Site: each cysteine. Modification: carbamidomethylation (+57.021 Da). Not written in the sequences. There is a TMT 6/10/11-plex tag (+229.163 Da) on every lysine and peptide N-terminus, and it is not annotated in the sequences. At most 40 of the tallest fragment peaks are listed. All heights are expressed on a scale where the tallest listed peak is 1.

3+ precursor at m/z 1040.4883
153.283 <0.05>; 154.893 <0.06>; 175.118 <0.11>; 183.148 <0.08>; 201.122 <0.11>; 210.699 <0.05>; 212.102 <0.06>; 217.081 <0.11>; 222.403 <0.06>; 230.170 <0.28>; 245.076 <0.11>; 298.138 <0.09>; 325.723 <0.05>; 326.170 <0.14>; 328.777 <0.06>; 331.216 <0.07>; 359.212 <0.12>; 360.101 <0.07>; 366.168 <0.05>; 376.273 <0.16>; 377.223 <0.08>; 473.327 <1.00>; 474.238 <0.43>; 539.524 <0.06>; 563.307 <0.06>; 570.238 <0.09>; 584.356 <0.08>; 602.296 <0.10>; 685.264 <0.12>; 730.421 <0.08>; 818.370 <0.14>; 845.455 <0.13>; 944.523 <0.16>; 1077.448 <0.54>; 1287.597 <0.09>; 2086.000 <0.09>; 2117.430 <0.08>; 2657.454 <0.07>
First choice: EN[+0.9840]GASESGDPLDEDDVDTVVDEQPK (90%)
Mods: deamidation on N2 | Monoisotopic mass: 3118.4356 Da | Intensity explained: 78% | Backbone bonds with an ion: 11 of 24 | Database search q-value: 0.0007 | Neutral mass: 3118.443 Da
Peak labels:
201.122 → TV internal
217.081 → SE internal
230.170 → intact tag
245.076 → DE internal
326.170 → DPL internal
331.216 → a1
359.212 → b1
360.101 → DED internal
376.273 → y1
473.327 → y2
474.238 → b2
570.238 → PLDED internal
584.356 → y3-NH3
602.296 → b4
685.264 → PLDEDD internal
730.421 → y4
818.370 → b6
845.455 → y5
944.523 → y6
1077.448 → b9
1287.597 → b11

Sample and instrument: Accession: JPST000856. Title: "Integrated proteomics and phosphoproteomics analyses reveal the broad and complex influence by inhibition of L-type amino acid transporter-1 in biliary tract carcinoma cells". Species of origin: Homo sapiens. Conditions of this sample: strain: KKU-213; material: biliary tract cancer cells; extract: whole proteome. For digestion, trypsin was used. The mass spectrometer was Q Exactive.